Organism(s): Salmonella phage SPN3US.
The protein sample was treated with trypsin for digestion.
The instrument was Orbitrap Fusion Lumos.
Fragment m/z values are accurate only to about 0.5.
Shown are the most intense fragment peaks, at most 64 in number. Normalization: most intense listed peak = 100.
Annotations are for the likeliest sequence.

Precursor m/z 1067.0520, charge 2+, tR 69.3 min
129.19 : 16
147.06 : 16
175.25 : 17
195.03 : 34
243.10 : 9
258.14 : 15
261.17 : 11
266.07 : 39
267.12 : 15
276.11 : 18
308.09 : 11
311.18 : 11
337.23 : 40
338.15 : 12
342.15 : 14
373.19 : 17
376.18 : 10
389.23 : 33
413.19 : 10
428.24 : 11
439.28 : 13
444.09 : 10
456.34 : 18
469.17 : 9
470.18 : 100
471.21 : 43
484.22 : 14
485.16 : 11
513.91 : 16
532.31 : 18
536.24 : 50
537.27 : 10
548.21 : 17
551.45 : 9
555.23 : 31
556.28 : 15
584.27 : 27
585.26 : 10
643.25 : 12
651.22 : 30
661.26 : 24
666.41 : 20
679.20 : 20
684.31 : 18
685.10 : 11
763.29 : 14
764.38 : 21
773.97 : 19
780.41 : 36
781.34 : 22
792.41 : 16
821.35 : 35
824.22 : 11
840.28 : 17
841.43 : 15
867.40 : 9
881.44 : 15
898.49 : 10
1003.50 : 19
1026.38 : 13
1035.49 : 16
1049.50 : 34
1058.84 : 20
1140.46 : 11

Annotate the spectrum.
y4+ 470.18
y4+ isotope 471.21
b4+ 337.23
b3+ 266.07
y7+ 780.41
b2+ 195.03
b6+ 555.23
y5+ 584.27
y7+ isotope 781.34
y6-NH3+ or b7-H2O+ 666.41
b7+ 684.31
y2+ 276.11
y3+ 373.19
b9+ 840.28
y1+ 147.06
y2-H2O+ 258.14
b6+ isotope 556.28
y8+ 881.44
b5+ 484.22
b11+ 1026.38
y5+ isotope 585.26

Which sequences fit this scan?
GHAAFAEGVGEILTPVNPPEK
Confidence: 0.99